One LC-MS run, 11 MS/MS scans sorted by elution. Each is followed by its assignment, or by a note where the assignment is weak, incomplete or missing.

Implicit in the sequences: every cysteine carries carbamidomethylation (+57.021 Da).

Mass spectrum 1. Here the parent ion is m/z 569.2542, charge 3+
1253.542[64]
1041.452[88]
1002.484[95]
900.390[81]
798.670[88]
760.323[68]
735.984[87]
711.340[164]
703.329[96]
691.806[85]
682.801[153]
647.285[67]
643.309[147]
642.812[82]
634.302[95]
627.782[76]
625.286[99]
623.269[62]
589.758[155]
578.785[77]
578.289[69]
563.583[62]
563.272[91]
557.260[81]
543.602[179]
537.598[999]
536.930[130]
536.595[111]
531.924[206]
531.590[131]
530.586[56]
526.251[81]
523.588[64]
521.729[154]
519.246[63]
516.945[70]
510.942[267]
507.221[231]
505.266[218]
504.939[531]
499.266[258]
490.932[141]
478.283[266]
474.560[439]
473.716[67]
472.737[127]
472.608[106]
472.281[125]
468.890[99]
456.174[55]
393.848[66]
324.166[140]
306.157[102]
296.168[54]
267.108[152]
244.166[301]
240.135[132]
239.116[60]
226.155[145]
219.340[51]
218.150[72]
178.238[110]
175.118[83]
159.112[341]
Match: SVHESGQNHRYS[+79.9663]PK (high, 90%)
Species: Mus musculus
Fragment annotation: 159.112 a2, 244.166 y2, 507.221 y12³⁺, 711.340 y12-H3PO4²⁺, 682.801 b12-H3PO4²⁺, 226.155 y2-H2O, 324.166 b3, 536.930 prec-H3PO4³⁺+i, 536.595 prec-H3PO4³⁺, 306.157 b3-H2O, 691.806 y11²⁺, 642.812 y11-H3PO4²⁺, 578.289 y10-H3PO4²⁺, 760.323 y12²⁺, 1253.542 y10, 563.583 prec-NH3³⁺, 296.168 a3

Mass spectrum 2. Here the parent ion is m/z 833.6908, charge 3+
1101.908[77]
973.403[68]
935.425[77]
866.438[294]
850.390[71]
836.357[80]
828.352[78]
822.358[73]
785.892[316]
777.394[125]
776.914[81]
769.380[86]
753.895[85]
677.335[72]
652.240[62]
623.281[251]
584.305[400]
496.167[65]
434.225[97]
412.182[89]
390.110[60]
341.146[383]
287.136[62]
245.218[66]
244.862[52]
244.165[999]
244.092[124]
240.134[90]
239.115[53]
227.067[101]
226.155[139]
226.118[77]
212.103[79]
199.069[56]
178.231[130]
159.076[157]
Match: SAQDGNNASPSHTAS[+79.9663]QPNAPQDPK (low, 40%) / SAQDGNNAS[+79.9663]PSHTASQPNAPQDPK (very low, 25%) / SAQDGNNASPSHT[+79.9663]ASQPNAPQDPK (very low, 10%) / SAQDGNNASPS[+79.9663]HTASQPNAPQDPK (very low, 10%)
Species: Mus musculus
Fragment annotation for the first candidate: 244.165 y2, 584.305 y5, 341.146 int PQD, 866.438 y8, 623.281 int PNAPQD, 159.076 b2, 226.155 y2-H2O, 412.182 int APQD, 769.380 y7, 287.136 b3

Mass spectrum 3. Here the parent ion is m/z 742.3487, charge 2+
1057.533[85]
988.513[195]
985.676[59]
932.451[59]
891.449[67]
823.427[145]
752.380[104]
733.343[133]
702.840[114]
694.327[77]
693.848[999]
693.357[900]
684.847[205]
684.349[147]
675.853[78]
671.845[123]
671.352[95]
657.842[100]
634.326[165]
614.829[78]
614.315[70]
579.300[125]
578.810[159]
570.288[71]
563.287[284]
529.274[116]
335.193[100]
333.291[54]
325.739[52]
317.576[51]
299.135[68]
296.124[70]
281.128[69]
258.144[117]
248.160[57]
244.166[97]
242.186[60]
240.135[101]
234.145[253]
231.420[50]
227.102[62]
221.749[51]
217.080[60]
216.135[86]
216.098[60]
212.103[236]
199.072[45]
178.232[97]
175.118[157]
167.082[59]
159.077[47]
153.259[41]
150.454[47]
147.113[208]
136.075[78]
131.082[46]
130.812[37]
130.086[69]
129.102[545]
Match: ASAVS[+79.9663]PEKAPMTSK (very high, 99%)
Species: Mus musculus
Fragment annotation: 693.357 prec-H3PO4²⁺, 129.102 y1-H2O, 563.287 y5, 234.145 y2, 212.103 b3-H2O, 147.113 y1, 988.513 y9, 634.326 y6, 578.810 y11-H3PO4²⁺, 823.427 b9-H3PO4, 733.343 prec-H2O²⁺, 258.144 int EK, 529.274 y10-H3PO4²⁺, 240.135 int EK-H2O, 657.842 y13-H3PO4²⁺, 335.193 y3, 216.135 y2-H2O, 1057.533 y10-H3PO4, 614.315 y12-H3PO4²⁺, 130.086 y1-NH3, 891.449 y8, 227.102 int PE, 159.077 b2, 131.082 a2

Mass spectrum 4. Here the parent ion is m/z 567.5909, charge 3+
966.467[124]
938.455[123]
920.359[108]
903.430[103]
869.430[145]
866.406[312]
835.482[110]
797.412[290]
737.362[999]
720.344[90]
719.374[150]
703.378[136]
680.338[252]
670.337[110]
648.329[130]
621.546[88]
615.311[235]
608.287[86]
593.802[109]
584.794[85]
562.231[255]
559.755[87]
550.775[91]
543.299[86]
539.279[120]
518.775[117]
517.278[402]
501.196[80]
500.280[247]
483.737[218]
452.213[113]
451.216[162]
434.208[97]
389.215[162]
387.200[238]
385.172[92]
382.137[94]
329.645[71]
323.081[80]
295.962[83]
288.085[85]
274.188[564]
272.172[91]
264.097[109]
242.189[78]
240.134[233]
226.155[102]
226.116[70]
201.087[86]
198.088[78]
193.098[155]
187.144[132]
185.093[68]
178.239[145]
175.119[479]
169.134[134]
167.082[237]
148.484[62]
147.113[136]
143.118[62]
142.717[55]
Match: TLS[+79.9663]PTPSAEGYQDVR (low, 60%) / T[+79.9663]LSPTPSAEGYQDVR (very low, 25%) / TLSPT[+79.9663]PSAEGYQDVR (very low, 10%)
Species: Mus musculus
Fragment annotation for the first candidate: 737.362 y6, 274.188 y2, 175.119 y1, 517.278 y4, 866.406 y7, 562.231 b5-H2O, 680.338 y5, 389.215 y3, 187.144 a2, 382.137 b3, 385.172 int PSAE, 720.344 y6-NH3

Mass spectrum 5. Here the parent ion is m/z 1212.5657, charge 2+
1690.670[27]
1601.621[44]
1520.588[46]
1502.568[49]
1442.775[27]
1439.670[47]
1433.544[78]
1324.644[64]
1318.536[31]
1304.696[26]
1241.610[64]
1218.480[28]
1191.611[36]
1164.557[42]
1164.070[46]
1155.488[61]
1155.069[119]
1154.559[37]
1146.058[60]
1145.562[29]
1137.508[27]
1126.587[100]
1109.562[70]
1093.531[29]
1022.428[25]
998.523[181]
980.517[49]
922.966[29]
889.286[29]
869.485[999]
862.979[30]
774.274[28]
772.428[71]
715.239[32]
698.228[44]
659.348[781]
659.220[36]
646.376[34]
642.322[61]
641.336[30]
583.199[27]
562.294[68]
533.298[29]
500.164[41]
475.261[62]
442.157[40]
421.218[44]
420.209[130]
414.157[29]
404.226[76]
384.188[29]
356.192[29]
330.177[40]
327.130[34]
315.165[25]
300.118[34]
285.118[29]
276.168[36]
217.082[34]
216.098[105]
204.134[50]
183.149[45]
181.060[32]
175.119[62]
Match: ESTESS[+79.9663]PGKHLVTSEELISEGK (low, 50%) / ESTES[+79.9663]SPGKHLVTSEELISEGK (very low, 25%) / EST[+79.9663]ESSPGKHLVTSEELISEGK (very low, 10%)
Species: Mus musculus
Fragment annotation for the first candidate: 420.209 y4, 204.134 y2, 1191.611 y11, 217.082 b2, 646.376 y6, 300.118 b3-H2O, 533.298 y5, 1304.696 y12, 315.165 y3-H2O

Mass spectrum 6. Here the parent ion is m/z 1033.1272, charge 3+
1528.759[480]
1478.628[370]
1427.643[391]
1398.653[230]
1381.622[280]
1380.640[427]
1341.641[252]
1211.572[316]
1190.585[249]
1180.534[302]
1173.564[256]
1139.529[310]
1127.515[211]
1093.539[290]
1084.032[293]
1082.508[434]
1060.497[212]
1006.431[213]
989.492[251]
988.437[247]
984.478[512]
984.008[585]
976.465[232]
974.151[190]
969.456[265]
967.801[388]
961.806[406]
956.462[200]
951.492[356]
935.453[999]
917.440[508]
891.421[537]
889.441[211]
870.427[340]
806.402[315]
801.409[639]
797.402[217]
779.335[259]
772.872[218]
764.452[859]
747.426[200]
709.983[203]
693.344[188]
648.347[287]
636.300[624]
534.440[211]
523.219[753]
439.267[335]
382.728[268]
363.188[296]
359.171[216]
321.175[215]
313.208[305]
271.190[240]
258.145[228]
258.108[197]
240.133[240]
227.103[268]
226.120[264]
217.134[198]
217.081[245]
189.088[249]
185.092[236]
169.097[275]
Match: RRPVSVS[+79.9663]PSSS[+79.9663]QEISENQYAVICSEK (very low, 30%) / RRPVSVS[+79.9663]PSS[+79.9663]SQEISENQYAVICSEK (very low, 25%) / RRPVSVS[+79.9663]PS[+79.9663]SSQEISENQYAVICSEK (very low, 20%)
Fragment annotation for the first candidate: 764.452 b7-H3PO4, 523.219 y4, 636.300 y5, 1427.643 y12, 1211.572 y10, 806.402 y7, 313.208 b2, 363.188 y3, 382.728 b7-H3PO4²⁺, 969.456 y8, 779.335 b13²⁺, 258.145 y2-H2O

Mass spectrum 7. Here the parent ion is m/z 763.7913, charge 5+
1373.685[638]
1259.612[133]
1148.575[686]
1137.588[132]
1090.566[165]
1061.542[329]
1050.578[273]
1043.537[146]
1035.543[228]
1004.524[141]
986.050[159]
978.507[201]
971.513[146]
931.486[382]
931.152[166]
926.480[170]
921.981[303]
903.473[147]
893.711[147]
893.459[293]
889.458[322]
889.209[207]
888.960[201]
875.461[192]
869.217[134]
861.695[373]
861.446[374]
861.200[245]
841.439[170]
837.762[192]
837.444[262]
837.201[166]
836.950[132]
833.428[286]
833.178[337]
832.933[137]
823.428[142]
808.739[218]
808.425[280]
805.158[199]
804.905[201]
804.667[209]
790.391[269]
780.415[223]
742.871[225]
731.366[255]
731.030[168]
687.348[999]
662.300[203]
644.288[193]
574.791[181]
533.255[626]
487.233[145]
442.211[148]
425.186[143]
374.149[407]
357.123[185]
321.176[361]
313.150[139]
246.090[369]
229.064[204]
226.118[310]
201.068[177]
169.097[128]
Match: MNQLLS[+79.9663]RTPALSPQRPLTTQQPQSGTLKEPDSSK (high, 85%)
Species: Mus musculus
Fragment annotation: 687.348 y13²⁺, 1148.575 y11, 1373.685 y13, 533.255 y5, 374.149 b3, 931.486 y26³⁺+i, 246.090 b2, 321.176 y3, 1061.542 y10, 226.118 int PQ, 808.425 y22³⁺, 790.391 y7, 742.871 y14-NH3²⁺, 229.064 b2-NH3, 662.300 y6, 644.288 y6-H2O, 357.123 b3-NH3, 574.791 y11²⁺, 926.480 b8-H3PO4, 931.152 y26³⁺, 1090.566 y20-H2O²⁺, 903.473 y8, 1043.537 y10-H2O, 487.233 b4, 1004.524 y9, 313.150 int SPQ, 1259.612 y12-NH3, 169.097 int PA

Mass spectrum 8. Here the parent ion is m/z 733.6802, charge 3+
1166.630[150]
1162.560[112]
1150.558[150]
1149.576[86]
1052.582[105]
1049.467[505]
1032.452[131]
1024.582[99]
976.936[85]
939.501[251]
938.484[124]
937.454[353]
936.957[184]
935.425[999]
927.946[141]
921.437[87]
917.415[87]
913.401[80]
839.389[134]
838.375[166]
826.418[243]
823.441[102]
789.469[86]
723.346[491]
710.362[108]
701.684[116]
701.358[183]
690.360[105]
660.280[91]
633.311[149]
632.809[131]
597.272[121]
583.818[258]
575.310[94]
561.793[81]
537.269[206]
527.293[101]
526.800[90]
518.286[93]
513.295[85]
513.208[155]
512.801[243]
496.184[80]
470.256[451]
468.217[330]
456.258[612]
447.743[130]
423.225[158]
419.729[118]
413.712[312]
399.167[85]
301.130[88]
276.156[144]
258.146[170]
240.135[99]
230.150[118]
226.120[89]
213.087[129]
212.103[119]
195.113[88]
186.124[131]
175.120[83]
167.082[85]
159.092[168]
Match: TKENRQS[+79.9663]IINPDWNFEK (high, 85%) / T[+79.9663]KENRQSIINPDWNFEK (very low, 15%)
Species: Mus musculus
Fragment annotation for the first candidate: 935.425 y7, 1049.467 y8, 723.346 y5, 470.256 b8-H3PO4²⁺, 468.217 y7²⁺, 413.712 b7-H3PO4²⁺, 583.818 b10-H3PO4²⁺, 939.501 b8-H3PO4, 826.418 b7-H3PO4, 537.269 y4, 258.146 y2-H2O, 159.092 immonium W, 838.375 y6, 423.225 y3, 513.208 int NPDW, 1150.558 b9, 1166.630 b10-H3PO4, 633.311 b10²⁺+i, 276.156 y2, 632.809 b10²⁺, 1032.452 y8-NH3, 213.087 int PD, 212.103 int NP, 230.150 b2, 1162.560 y9, 1052.582 b9-H3PO4, 660.280 int PDWNF, 526.800 b9-H3PO4²⁺, 301.130 int WN, 917.415 y7-H2O, 399.167 int PDW, 976.936 y15-NH3²⁺

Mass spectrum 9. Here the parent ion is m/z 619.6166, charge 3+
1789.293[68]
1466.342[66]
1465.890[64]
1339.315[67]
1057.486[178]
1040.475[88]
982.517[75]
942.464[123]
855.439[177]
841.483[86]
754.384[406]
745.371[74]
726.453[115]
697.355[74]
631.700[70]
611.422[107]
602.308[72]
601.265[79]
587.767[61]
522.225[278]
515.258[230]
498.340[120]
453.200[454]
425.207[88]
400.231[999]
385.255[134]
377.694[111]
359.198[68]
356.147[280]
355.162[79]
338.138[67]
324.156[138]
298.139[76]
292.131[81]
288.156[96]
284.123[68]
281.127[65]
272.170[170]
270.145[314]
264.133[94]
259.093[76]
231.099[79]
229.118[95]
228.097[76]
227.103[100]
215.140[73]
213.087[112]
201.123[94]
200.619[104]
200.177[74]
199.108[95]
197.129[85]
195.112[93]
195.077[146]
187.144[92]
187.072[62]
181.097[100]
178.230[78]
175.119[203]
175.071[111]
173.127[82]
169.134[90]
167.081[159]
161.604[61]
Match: SSLAETLDSTGS[+79.9663]LDPQR (very high, 99%)
Species: Mus musculus
Fragment annotation: 400.231 y3, 754.384 y7-H3PO4, 270.145 b3-H2O, 515.258 y4, 175.119 y1, 1057.486 y10-H3PO4, 855.439 y8-H3PO4, 942.464 y9-H3PO4, 175.071 b2, 377.694 y7-H3PO4²⁺, 200.619 y3²⁺, 288.156 b3, 697.355 y6-H3PO4

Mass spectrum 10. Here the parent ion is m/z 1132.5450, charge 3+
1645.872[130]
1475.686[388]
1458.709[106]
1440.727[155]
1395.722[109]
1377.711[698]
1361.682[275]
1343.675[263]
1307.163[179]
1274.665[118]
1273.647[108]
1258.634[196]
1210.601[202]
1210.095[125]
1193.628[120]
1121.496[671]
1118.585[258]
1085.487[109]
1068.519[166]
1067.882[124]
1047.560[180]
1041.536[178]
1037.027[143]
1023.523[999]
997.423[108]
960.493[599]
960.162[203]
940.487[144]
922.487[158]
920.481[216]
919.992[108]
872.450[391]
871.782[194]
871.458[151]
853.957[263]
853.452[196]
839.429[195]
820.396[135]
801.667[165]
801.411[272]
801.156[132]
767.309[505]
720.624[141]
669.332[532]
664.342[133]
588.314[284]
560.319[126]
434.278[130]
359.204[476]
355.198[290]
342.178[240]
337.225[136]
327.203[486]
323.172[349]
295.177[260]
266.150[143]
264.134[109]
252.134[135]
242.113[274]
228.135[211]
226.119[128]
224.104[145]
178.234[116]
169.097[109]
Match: LNNLSPASHLASSS[+79.9663]PPPGLPSGLPSGLPSGS[+79.9663]PSR (low, 45%) / LNNLSPASHLASS[+79.9663]SPPPGLPSGLPSGLPSGS[+79.9663]PSR (very low, 15%) / LNNLSPASHLAS[+79.9663]SSPPPGLPSGLPSGLPSGS[+79.9663]PSR (very low, 10%) / LNNLSPASHLASSS[+79.9663]PPPGLPSGLPSGLPS[+79.9663]GSPSR (very low, 10%)
Fragment annotation for the first candidate: 1023.523 y11-H3PO4, 1377.711 y15-H3PO4, 1121.496 y11, 669.332 y7-H3PO4, 767.309 y7, 359.204 y3, 1475.686 y15, 355.198 int GLPS, 1361.682 b14-H3PO4, 242.113 int PSG, 342.178 b3, 228.135 b2, 1047.560 b10, 224.104 int PSG-H2O, 252.134 int PPG, 1193.628 y13-H3PO4, 169.097 int PA, 919.992 y20-H3PO4²⁺

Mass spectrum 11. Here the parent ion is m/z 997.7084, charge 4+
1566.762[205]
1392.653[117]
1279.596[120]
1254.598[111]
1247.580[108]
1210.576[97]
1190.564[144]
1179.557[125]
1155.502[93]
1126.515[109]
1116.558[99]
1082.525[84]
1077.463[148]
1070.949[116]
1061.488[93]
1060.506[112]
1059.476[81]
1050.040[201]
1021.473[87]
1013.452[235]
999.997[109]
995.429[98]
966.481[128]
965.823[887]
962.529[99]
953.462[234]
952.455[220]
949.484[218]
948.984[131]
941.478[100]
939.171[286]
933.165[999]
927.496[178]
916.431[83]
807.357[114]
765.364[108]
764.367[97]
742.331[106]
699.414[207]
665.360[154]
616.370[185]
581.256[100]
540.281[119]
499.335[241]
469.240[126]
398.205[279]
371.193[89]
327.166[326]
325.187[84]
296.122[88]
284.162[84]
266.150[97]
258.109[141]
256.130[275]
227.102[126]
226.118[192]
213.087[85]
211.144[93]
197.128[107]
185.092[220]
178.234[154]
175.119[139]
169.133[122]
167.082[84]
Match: VPSPVS[+79.9663]SEDDLQEEEQLEQAIKEHLGPGSSQEMER (very low, 20%) / VPSPVSS[+79.9663]EDDLQEEEQLEQAIKEHLGPGSSQEMER (very low, 20%) / VPS[+79.9663]PVSSEDDLQEEEQLEQAIKEHLGPGSSQEMER (very low, 15%)
Fragment annotation for the first candidate: 1566.762 y14-H2O, 1077.463 y10, 1190.564 y11, 175.119 y1, 169.133 a2, 1254.598 y22-NH3²⁺, 765.364 b8-H3PO4, 197.128 b2, 995.429 b10-H3PO4, 266.150 b3-H2O, 284.162 b3

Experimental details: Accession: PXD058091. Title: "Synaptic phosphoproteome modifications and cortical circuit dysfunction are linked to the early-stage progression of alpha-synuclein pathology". Species of origin: Mus musculus. Sample conditions: strain: C57; material: sensorimotor cortex homogenate; treatment: monomeric alpha-synuclein (control); time: 3 months post-injection; extract: phosphopeptide enrichment (PolyMAC). Cleaved with trypsin. Instrument: Orbitrap Fusion Lumos; fragmentation: HCD.